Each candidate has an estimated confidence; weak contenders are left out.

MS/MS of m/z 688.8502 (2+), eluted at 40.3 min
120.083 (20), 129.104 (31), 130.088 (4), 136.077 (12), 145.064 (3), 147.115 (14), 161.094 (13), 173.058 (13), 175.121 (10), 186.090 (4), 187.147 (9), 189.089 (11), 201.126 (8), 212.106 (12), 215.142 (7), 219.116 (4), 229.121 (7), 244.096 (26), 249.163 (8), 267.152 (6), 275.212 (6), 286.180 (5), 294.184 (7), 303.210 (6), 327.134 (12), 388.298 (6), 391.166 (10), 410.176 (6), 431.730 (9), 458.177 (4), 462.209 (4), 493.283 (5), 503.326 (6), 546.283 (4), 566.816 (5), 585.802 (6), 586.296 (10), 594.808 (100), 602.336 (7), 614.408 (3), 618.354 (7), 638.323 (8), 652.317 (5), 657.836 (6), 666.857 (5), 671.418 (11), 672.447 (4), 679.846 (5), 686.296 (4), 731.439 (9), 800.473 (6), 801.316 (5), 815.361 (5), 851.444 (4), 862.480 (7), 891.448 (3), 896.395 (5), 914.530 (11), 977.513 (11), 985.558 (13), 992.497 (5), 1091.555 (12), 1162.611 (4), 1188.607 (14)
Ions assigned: 147.115 (y1 +K); 275.212 (y2 +K); 388.298 (y3 +I); 503.326 (y4 +D); 618.354 (y5 +D); 731.439 (y6 +I); 862.480 (y7 +M); 977.513 (y8 +D); 1091.555 (y9 +N); 546.283 (y9^2); 1188.607 (y10 +P); 594.808 (y10^2); 638.323 (y11^2 +S); 189.089 (b2 +TS); 129.104 (y1-H2O); 130.088 (y1-NH3); 585.802 (y10-H2O^2); 586.296 (y10-NH3^2); 161.094 (a2); 679.846 (precursor-H2O^2); 201.126 (internal-ID-CO); 212.106 (internal-PN); 229.121 (internal-ID); 327.134 (internal-PND); 458.177 (internal-PNDM)
Peptide candidates:
#1 TSPNDMIDDIKK, 99%
Modifications: none; Explained intensity: 53%; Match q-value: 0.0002; Organism: Leuconostoc gelidum; Neutral mass: 1375.686 Da; Order not fixed by the main ion series: none

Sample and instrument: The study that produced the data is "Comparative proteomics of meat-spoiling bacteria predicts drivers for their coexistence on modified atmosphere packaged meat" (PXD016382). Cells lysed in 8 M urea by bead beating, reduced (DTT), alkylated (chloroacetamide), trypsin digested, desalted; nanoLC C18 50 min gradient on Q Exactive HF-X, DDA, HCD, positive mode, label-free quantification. Protein digestion was performed with trypsin. MS instrument: Q Exactive HF-X | fragmentation: HCD.